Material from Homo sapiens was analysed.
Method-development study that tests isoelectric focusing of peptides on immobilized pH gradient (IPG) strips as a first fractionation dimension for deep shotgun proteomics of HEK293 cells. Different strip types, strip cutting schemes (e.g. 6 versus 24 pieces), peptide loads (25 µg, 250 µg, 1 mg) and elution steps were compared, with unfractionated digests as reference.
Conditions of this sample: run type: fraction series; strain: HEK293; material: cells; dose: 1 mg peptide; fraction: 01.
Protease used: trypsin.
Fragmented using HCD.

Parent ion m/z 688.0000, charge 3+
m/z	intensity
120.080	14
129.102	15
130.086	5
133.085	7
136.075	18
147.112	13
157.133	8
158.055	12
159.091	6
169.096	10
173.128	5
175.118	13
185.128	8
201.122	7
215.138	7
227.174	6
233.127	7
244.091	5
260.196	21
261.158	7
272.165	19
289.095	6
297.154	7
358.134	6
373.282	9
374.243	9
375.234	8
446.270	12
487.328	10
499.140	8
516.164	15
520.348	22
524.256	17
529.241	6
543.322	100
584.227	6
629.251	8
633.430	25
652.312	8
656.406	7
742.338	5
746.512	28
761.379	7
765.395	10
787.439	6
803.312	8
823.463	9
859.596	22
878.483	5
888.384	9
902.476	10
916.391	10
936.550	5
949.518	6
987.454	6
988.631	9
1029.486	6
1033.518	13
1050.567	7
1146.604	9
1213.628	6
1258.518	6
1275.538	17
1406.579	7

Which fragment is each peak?
y1 = 175.12 | y3 = 375.23 | y4 = 446.27 | y5 = 543.32 | y5++ = 272.17 | y6 = 656.41 | y7 = 787.44 | y8 = 902.48 | y9 = 1033.52 | y10 = 1146.60 | b1 = 158.06 | b2 = 289.10 | b6 = 803.31 | b7 = 916.39 | b8 = 1029.49 | b10 = 1275.54 | b11 = 1406.58 | b10-NH3 = 1258.52 | int DYHL = 529.24 | immonium Y = 136.08

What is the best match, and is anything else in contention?
(carb)-NMVDYHLIMDMIPAISR, confident

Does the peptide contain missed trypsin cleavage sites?
Zero.

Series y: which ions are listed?
y1, y3, y4, y5, y6, y7, y8, y9 and y10.

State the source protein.
RNA cytidine acetyltransferase (NAT10, Q9H0A0), residues 831 to 847.